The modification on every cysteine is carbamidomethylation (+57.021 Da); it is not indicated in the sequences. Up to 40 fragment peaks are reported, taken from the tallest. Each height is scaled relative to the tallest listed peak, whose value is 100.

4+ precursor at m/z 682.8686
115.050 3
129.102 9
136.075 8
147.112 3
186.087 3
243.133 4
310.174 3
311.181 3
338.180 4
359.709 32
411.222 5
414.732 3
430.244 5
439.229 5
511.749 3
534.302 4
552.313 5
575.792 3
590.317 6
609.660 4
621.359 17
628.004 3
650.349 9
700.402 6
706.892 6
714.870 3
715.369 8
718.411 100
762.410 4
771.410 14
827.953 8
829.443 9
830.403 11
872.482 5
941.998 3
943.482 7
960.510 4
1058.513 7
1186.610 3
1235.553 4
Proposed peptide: ISHTLYDLDKIIELNGGQPPLTYK
Conf.: 99%
Not ruled out: none
Modifications: none
Elemental formula: C125H198N30O38
Mass error: -1.1 ppm
Share of listed intensity explained: 91%
From protein: Cryptochrome-1 (CRY1, Q16526)
Location: 128-151
Protein's organism: Homo sapiens
Measured neutral mass: 2727.445 Da
Peak assignments:
115.050 3 int(GG)
129.102 9 y1-H2O
136.075 8 Imm-Y
147.112 3 y1
186.087 3 int(GQ)
243.133 4 int(IE)
310.174 3 y2
311.181 3 y5 2+
338.180 4 b3
359.709 32 y6 2+
411.222 5 y3
414.732 3 y7-H2O 2+
430.244 5 n/a
439.229 5 b4
511.749 3 n/a
534.302 4 b5-H2O
552.313 5 b5
575.792 3 n/a
590.317 6 b15 3+
609.660 4 n/a
621.359 17 y5
628.004 3 n/a
650.349 9 b11 2+
700.402 6 y6-H2O
706.892 6 b12 2+
714.870 3 n/a
715.369 8 b6
718.411 100 y6
762.410 4 b13-H2O 2+
771.410 14 b13 2+
827.953 8 b14 2+
829.443 9 y7-NH3
830.403 11 b7
872.482 5 n/a
941.998 3 b17 2+
943.482 7 b8
960.510 4 y9
1058.513 7 b9
1186.610 3 b10
1235.553 4 n/a

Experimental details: Organism: Homo sapiens. The protein sample was treated with trypsin for digestion. Acquired with HCD fragmentation.